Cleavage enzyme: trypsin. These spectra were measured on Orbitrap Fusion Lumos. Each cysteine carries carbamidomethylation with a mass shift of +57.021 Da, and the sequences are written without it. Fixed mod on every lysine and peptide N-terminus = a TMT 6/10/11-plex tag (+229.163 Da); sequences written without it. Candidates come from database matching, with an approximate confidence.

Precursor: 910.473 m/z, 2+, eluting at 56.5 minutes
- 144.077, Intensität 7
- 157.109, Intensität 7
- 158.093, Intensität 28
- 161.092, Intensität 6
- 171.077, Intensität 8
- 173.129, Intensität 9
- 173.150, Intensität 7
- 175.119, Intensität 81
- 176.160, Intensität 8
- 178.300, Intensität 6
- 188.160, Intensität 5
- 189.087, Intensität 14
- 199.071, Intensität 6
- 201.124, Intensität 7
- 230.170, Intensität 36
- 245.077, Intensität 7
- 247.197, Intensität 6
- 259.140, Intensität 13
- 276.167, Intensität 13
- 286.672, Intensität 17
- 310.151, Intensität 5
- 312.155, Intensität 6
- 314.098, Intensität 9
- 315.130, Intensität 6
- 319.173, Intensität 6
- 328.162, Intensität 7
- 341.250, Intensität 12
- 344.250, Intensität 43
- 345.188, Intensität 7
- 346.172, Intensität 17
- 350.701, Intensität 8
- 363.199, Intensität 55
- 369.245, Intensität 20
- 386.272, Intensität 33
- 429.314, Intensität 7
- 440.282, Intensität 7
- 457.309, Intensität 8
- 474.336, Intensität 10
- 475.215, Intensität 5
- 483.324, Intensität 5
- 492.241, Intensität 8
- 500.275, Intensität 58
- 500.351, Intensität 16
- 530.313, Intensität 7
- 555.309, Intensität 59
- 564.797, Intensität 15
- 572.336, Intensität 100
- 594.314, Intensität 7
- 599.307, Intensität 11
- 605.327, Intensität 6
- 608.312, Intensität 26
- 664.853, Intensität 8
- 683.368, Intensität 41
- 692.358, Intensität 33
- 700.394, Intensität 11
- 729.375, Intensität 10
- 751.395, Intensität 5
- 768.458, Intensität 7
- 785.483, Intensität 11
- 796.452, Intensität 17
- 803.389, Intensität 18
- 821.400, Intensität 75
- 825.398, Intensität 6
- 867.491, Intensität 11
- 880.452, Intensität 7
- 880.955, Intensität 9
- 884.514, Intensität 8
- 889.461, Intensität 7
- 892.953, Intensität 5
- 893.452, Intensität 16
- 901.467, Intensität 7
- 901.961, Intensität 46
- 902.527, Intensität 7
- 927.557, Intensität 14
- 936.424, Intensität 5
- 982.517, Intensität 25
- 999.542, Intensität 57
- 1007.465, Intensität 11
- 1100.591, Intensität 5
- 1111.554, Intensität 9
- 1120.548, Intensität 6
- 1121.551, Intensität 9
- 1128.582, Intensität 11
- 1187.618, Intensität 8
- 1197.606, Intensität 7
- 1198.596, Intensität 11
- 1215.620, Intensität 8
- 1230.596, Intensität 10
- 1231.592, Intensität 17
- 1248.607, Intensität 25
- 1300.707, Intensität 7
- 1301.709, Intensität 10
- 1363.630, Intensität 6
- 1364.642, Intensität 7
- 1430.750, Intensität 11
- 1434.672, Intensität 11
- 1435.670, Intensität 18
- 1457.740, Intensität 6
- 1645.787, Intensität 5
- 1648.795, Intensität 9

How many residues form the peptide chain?
It contains 14 residues.

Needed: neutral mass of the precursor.
First m/z − 1.00728, then × 2: 1818.931 Da.

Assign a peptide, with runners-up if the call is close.
RADQLADESLESTR
Confidence: 99%

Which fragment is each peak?
157.109 -> y1-18, 158.093 -> y1-17, 161.092 -> internal-ST-28, 171.077 -> internal-ST-18, 173.129 -> internal-SL-28, 175.119 -> y1, 189.087 -> internal-ST, 201.124 -> internal-SL, 230.170 -> tag ion, 245.077 -> internal-DE, 259.140 -> y2-17, 276.167 -> y2, 315.130 -> internal-ADQ, 345.188 -> y3-18, 346.172 -> y3-17, 363.199 -> y3, 386.272 -> b1, 429.314 -> a2, 440.282 -> b2-17, 457.309 -> b2, 475.215 -> y4-17, 492.241 -> y4, 500.275 -> b7^2+, 555.309 -> b3-17, 564.797 -> b8^2+, 572.336 -> b3, 599.307 -> b9-18^2+, 605.327 -> y5, 608.312 -> b9^2+, 664.853 -> b10^2+, 683.368 -> b4-17, 692.358 -> y6, 700.394 -> b4, 729.375 -> b11^2+, 796.452 -> b5-17, 803.389 -> y7-18, 821.400 -> y7, 867.491 -> b6-17, 884.514 -> b6, 901.467 -> precursor-18^2+, 901.961 -> precursor-17^2+, 936.424 -> y8, 982.517 -> b7-17, 999.542 -> b7, 1007.465 -> y9, 1100.591 -> a8, 1111.554 -> b8-17, 1120.548 -> y10, 1128.582 -> b8, 1187.618 -> a9, 1197.606 -> b9-18, 1198.596 -> b9-17, 1215.620 -> b9, 1230.596 -> y11-18, 1231.592 -> y11-17, 1248.607 -> y11, 1363.630 -> y12, 1364.642 -> y12 13C, 1434.672 -> y13, 1435.670 -> y13 13C, 1457.740 -> b11

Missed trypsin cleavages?
The missed-cleavage count is 1, with no cut after R1.